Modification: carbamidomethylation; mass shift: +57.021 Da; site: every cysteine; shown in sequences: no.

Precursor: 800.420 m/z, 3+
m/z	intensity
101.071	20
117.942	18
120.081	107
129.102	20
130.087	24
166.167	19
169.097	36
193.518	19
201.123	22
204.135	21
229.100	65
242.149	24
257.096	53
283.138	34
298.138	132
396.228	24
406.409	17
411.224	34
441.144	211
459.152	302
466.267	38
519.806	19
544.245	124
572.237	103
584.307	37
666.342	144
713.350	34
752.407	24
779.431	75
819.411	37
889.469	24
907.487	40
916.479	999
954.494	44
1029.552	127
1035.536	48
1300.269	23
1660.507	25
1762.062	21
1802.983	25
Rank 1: ATTPGQLEGVPAELQQLAEAFTK (fairly high, 90%)
PTMs: none | Elemental formula: C106H171N27O36 | Monoisotopic mass: 2398.2380 Da | Explained intensity: 18% | Backbone bonds with an ion: 6 of 22 | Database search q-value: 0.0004 | From protein: Uncharacterized protein (Tb11.03.0475, Q387J1) | Species: Trypanosoma brucei | Residues the ladder does not order: A1-V10, P11-L14, A18-E19, A20-K23
Marked peaks: imm. Q (101.071); imm. F (120.081); y1-H2O (129.102); y1-NH3 (130.087); y4 (466.267); y6 (666.342); y7 (779.431); y8-H2O (889.469); y8 (907.487); b10 (954.494); y9 (1035.536)

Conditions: Taxon: Trypanosoma brucei. BioID streptavidin enrichment; short SDS-PAGE single band, reduction, alkylation, in-gel trypsin digest; nanoLC C18 108 min gradient on Q Exactive, positive mode, top-12 data-dependent HCD. Conditions of this sample: material: cells; time: bloodstream form. Proteins were digested with trypsin. The mass spectrometer used for acquisition was Q Exactive. Note that fragments of known charge are reported as if singly charged.